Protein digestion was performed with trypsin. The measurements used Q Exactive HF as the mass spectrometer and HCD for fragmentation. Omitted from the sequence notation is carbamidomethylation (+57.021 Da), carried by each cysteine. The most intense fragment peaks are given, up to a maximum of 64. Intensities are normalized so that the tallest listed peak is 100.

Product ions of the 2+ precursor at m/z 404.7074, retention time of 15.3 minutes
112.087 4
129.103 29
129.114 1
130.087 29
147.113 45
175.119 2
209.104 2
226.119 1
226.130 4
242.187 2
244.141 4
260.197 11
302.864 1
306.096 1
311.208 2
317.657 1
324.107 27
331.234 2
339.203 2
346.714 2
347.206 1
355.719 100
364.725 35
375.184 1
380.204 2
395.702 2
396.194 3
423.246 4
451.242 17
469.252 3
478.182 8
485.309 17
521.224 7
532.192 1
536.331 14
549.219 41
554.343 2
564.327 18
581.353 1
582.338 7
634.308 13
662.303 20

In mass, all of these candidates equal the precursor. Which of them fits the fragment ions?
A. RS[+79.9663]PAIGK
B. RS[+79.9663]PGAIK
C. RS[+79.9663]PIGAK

Option: B; peptide: RS[+79.9663]PGAIK. For the b and y ions, the match counts are 4 for A, 8 for B and 4 for C.

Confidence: high
Interpreted peaks: 112.09 -> imm(R-NH3), 129.10 -> y1-H2O, 129.11 -> a1, 130.09 -> y1-NH3, 147.11 -> y1, 226.12 -> int PGA, 226.13 -> b2-H3PO4, 242.19 -> y2-H2O, 260.20 -> y2, 306.10 -> b2-H2O, 324.11 -> b2, 331.23 -> y3, 339.20 -> int PGAI, 355.72 -> parent-H3PO4^2, 380.20 -> b4-H3PO4, 395.70 -> parent-H2O^2, 396.19 -> parent-NH3^2, 451.24 -> b5-H3PO4, 478.18 -> b4, 485.31 -> y5, 521.22 -> a5, 532.19 -> b5-NH3, 549.22 -> b5, 564.33 -> b6-H3PO4, 634.31 -> a6, 662.30 -> b6